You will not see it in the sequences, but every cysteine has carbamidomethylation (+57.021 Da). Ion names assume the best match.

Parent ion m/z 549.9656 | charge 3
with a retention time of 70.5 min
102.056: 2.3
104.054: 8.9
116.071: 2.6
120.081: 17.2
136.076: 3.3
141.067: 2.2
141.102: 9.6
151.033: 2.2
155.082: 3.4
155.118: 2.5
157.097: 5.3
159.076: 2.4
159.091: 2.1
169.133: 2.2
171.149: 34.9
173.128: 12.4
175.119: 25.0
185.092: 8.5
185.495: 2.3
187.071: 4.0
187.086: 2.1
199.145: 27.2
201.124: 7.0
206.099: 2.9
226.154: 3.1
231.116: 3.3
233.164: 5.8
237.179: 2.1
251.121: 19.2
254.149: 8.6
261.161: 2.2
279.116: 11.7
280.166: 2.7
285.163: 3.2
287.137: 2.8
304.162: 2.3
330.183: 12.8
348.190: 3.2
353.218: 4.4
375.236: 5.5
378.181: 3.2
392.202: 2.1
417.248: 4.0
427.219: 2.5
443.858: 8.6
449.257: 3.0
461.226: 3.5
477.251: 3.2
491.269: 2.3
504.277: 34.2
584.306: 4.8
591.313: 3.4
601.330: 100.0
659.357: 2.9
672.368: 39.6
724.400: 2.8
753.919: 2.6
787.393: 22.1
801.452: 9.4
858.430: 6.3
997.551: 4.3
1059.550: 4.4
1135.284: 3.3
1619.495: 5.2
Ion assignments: y1 +R 175.119, y2 +E 304.162, y3 +I 417.248, y4 +S 504.277, y5 +P 601.330, y6 +A 672.368, y7 +D 787.393, y8 +A 858.430, b2 +VV 199.145, b3 +M 330.183, b4 +F 477.251, y2-NH3 287.137, y5-NH3 584.306, b6-H2O 659.357, a2 171.149, a4 449.257, internal PS-CO 157.097, internal AD-CO 159.076, internal LS-CO 173.128, internal PS 185.092, internal AD 187.071, internal LS 201.124, internal VM 231.116, internal FL-CO 233.164, internal MF-CO 251.121, internal FL 261.161, internal MF 279.116, internal FLS 348.190, internal MFL 392.202, internal PSIE 427.219, internal VMFL 491.269, immonium E 102.056, immonium M 104.054, immonium F 120.081
Potential peptides:
- VVMFLSLADAPSIER (secure, 99%)
Mods: none
Chemical formula: C74H122N18O22S
Theoretical neutral mass: 1646.8702 Da
Precursor error: +2.9 ppm
From protein: V-type ATP synthase beta chain (atpB, A0A0B7GQB5)
Location: 208-222
Measured neutral mass: 1646.875 Da

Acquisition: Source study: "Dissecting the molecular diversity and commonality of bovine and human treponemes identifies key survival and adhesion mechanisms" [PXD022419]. Experimental condition: material: cell pellet. enzyme=trypsin. Measurements were performed with Q Exactive as the instrument.